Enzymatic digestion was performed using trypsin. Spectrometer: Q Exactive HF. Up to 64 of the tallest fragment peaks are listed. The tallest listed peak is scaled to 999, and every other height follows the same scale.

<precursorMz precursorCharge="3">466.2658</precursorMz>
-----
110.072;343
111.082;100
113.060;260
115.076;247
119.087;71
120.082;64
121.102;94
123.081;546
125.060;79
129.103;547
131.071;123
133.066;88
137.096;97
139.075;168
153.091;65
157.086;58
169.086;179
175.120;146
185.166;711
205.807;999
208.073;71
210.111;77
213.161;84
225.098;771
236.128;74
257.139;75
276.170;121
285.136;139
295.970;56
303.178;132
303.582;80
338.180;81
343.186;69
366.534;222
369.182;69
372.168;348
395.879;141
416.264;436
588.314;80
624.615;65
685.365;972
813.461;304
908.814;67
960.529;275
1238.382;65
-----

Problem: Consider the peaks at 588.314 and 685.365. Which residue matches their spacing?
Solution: That is a gap of 97.051, so it matches proline (P) (residue mass 97.053).

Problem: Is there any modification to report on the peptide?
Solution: Modifications to report: none.

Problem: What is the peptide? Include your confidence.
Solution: VLSHFKPGDLGAR - 0.90

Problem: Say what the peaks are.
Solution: 110.072: immonium H, 120.082: immonium F, 175.120: y1, 185.166: a2, 213.161: b2, 303.178: y3, 343.186: y7(2+), 366.534: y10(3+), 372.168: internal-SHF, 416.264: y4, 588.314: y6, 685.365: y7, 813.461: y8, 960.529: y9